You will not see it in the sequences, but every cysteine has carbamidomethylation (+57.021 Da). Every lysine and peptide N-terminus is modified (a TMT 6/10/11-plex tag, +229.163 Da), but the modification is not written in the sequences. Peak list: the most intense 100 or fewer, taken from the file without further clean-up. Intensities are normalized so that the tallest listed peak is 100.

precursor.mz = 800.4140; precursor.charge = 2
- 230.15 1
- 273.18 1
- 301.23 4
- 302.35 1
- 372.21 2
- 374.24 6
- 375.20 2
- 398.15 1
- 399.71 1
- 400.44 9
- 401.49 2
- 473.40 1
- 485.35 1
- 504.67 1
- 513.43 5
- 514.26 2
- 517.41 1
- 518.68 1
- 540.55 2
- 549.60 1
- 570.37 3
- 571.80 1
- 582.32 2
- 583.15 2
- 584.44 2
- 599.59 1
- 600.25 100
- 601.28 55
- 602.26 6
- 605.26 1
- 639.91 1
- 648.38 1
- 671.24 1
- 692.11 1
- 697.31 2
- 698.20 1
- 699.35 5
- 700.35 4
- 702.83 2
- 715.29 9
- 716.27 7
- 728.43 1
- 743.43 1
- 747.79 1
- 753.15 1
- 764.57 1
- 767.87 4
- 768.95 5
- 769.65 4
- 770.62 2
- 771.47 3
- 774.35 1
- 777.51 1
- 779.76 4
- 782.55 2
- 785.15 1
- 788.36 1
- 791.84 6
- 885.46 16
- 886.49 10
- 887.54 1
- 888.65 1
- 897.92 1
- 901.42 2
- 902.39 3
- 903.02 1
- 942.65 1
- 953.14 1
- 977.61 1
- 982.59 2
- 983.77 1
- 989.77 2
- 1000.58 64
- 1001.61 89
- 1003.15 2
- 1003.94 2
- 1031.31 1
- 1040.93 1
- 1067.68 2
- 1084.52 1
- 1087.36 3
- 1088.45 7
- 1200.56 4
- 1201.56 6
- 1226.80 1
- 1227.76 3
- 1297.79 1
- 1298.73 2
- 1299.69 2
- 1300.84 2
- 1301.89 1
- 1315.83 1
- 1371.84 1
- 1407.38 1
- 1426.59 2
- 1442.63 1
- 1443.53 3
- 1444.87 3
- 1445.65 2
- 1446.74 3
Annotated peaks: 374.24 y3; 600.25 y5; 715.29 y6; 901.42 y8; 1087.36 y10; 1200.56 y11; 301.23 b1; 400.44 b2; 513.43 b3; 570.37 b4; 699.35 b5; 885.46 b7; 1000.58 b8; 582.32 y5-H2O; 697.31 y6-H2O; 372.21 a2; 375.20 y3 M+1; 401.49 b2 M+1; 514.26 b3 M+1; 698.20 y6-H2O M+1; 886.49 b7 M+1
Match: AVLGEADDPEAQR
Probability correct: 99%
Could also be: nothing close
PTMs: only the fixed ones | Chemical formula: C64[13C]4H111N18[15N]O25 | Calculated monoisotopic mass: 1598.8103 Da | Mass error: +2.0 ppm

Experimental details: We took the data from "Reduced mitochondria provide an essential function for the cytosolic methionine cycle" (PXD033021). Sampled organism(s): Paratrimastix pyriformis. Conditions of this sample: material: cells; tmt channels: differential centrifugation subcellular fractions (LOPIT). Protease: trypsin. Recorded with CID fragmentation (instrument: Orbitrap Fusion). Expect fragment mass errors of up to 0.5 m/z.